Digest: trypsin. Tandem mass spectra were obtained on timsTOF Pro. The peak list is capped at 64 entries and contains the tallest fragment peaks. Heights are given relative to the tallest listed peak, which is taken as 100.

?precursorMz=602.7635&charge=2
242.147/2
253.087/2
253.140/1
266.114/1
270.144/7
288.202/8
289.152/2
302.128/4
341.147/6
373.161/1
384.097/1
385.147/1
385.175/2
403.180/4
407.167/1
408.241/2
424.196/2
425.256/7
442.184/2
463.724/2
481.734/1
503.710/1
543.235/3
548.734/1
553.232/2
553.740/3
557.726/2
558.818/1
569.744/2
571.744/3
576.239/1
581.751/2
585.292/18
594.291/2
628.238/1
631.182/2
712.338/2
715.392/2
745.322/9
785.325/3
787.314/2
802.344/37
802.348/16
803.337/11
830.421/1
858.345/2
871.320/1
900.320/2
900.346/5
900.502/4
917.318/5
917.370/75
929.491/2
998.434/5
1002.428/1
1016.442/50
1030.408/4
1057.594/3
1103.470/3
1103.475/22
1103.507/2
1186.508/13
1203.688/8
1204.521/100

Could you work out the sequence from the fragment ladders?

The precursor m/z of 602.7635 at charge 2+ translates to a neutral mass of 1203.512 Da.

From a start of water plus a proton (19.018), the y ions read from the C-terminal end:
y2 288.202: +269.184 = maybe L/I + R; order not shown
y3 425.256: +137.054 = H
y4 585.292: +160.036 = C(+57.02)
y5 745.322: +160.030 = C(+57.02)
y6 802.344: +57.022 = G
y7 917.370: +115.026 = D
y8 1016.442: +99.072 = V
y9 1103.470: +87.028 = S
MH+ - last y ion: 101.05 = T

Beginning at a proton (1.007), read the b ions from the N-terminus:
b? 403.180: +402.173 = unidentified residues
b? 917.318: +514.138 = unidentified residues
b? 1030.408: +113.090 = L/I
From the last b ion up to MH+ less water: 156.10 = R

This spectrum was matched to TSVDGC[Carbamidomethyl]C[Carbamidomethyl]HIR, which has a computed mass of 1203.512 Da. These steps cannot tell L from I.

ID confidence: 99%
Ions assigned: {"b3-H2O": 270.144, "y2": 288.202, "y5²⁺": 373.161, "b4-H2O": 385.175, "b4": 403.180, "y3-NH3": 408.241, "y3": 425.256, "y9-H2O²⁺": 543.235, "y4": 585.292, "y5": 745.322, "y6-NH3": 785.325, "y6": 802.344, "y7-NH3": 900.346, "b8": 917.318, "y7": 917.370, "y8-H2O": 998.434, "y8": 1016.442, "b9": 1030.408, "y9": 1103.470, "precursor": 1204.521}